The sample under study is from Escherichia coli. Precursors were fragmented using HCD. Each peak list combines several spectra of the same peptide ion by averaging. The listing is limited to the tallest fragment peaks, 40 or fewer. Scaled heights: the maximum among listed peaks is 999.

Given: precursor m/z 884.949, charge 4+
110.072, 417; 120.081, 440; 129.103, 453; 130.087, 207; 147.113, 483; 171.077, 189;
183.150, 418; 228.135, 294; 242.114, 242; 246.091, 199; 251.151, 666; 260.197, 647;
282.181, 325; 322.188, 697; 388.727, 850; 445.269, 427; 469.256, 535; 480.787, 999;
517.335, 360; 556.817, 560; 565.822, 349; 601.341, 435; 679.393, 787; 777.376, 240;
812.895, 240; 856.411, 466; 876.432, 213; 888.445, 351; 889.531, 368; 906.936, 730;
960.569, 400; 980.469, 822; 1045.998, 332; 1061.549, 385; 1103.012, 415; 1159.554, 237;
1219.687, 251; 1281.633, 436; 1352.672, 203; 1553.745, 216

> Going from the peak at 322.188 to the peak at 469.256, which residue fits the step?
Subtraction gives 147.068, which matches the residue mass of phenylalanine (F) (147.068).

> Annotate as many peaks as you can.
{"480.787": "b(9) 2+", "388.727": "b(7) 2+", "980.469": "y(19) 2+", "679.393": "b(6)", "906.936": "y(18) 2+", "322.188": "b(3)", "251.151": "internal LH", "260.197": "y(2)", "469.256": "b(4)", "147.113": "y(1)", "856.411": "y(17) 2+", "129.103": "y(1)-H2O", "120.081": "F immonium", "1281.633": "y(12)", "601.341": "b(12)-H2O 2+", "445.269": "b(8) 2+", "110.072": "H immonium", "1103.012": "y(21) 2+", "960.569": "b(9)", "1061.549": "y(10)", "889.531": "b(8)", "517.335": "y(5)", "565.822": "b(11)-H2O 2+", "1045.998": "y(20) 2+", "282.181": "internal PLA", "228.135": "internal LN", "1219.687": "b(12)", "812.895": "y(16) 2+", "777.376": "y(15) 2+", "1159.554": "y(22) 2+", "1553.745": "y(15)", "876.432": "y(8)", "130.087": "y(1)-NH3", "1352.672": "y(13)", "246.091": "internal NM"}

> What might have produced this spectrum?
ALHFPLPLASTALNMFTSASNAGYGKEDDSAVIK
ID confidence: very strong, 99%

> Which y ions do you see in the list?
y1, y2, y5, y8, y10, y12, y13, y15, y16, y17, y18, y19, y20, y21 and y22.